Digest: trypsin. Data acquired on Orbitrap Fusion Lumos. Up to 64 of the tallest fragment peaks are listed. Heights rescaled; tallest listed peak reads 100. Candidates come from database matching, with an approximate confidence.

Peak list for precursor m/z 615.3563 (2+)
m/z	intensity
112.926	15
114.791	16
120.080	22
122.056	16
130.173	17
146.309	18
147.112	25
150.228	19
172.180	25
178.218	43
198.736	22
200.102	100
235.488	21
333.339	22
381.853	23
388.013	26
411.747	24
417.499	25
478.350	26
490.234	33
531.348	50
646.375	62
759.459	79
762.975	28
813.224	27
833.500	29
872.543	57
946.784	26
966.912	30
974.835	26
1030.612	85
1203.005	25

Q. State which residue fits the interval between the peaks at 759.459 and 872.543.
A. For a gap of 113.084, the match is leucine or isoleucine (L/I), with residue mass 113.084.

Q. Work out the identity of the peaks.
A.
y1: 147.11
y5: 531.35
y6: 646.38
y7: 759.46
y8: 872.54
y10: 1030.61
b2: 200.10

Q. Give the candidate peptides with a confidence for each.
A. AQSALLN[+0.9840]ASILK (0.99)

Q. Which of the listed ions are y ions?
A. y1, y5, y6, y7, y8 and y10.

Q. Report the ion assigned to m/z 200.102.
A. The identity of the m/z 200.102 peak is b2: the first 2 residues (AQ), charge 1+.

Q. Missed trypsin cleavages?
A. No missed sites.

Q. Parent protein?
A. Succinate dehydrogenase (Or fumarate reductase) cytochrome b subunit, b558 family (Fjoh_0677, A5FM53), residues 2 to 13.